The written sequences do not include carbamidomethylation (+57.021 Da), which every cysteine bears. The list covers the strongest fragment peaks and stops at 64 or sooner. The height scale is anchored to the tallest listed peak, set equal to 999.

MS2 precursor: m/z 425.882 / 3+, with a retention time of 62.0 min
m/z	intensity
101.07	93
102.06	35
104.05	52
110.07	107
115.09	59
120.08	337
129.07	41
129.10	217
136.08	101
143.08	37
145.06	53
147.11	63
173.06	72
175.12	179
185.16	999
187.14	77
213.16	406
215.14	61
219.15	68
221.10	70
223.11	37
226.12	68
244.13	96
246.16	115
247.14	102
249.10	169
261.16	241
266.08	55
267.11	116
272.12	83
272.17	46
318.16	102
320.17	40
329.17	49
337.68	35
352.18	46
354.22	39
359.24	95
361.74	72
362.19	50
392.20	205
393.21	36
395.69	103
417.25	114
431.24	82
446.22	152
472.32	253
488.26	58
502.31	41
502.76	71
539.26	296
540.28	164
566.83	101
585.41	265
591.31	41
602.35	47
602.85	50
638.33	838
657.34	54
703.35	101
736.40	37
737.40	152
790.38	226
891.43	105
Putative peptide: DGVLTSYLHDR 99%
Modifications: none; Calculated monoisotopic mass: 1274.6255 Da; Intensity explained: 20%; Backbone bonds with an ion: 7 of 10; Neutral mass: 1274.624 Da; Stretches of unproven order: D1-G2, L8-D10
Fragment ions:
101.07	93	?
102.06	35	?
104.05	52	?
110.07	107	H immonium
115.09	59	?
120.08	337	?
129.07	41	?
129.10	217	?
136.08	101	Y immonium
143.08	37	?
145.06	53	a2
147.11	63	?
173.06	72	b2
175.12	179	y1
185.16	999	?
187.14	77	?
213.16	406	?
215.14	61	?
219.15	68	?
221.10	70	?
223.11	37	?
226.12	68	?
244.13	96	a3
246.16	115	?
247.14	102	?
249.10	169	?
261.16	241	?
266.08	55	?
267.11	116	?
272.12	83	b3
272.17	46	?
318.16	102	?
320.17	40	?
329.17	49	?
337.68	35	?
352.18	46	y5++
354.22	39	?
359.24	95	?
361.74	72	?
362.19	50	?
392.20	205	?
393.21	36	?
395.69	103	y6++
417.25	114	?
431.24	82	?
446.22	152	y7++
472.32	253	?
488.26	58	?
502.31	41	?
502.76	71	y8++
539.26	296	?
540.28	164	y4
566.83	101	?
585.41	265	?
591.31	41	?
602.35	47	?
602.85	50	?
638.33	838	?
657.34	54	?
703.35	101	y5
736.40	37	?
737.40	152	?
790.38	226	y6
891.43	105	y7
Another precursor seems to contribute: LVVFMNK (2+, m/z 425.75): y1 147.11, b2 213.16, y2 261.16, y3 392.20, y4 539.26, y5 638.33, y6 737.40

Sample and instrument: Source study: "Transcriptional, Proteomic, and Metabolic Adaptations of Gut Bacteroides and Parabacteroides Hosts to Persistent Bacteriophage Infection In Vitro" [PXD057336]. Protease: trypsin. The measurements used Orbitrap Exploris 480 as the mass spectrometer and HCD for fragmentation.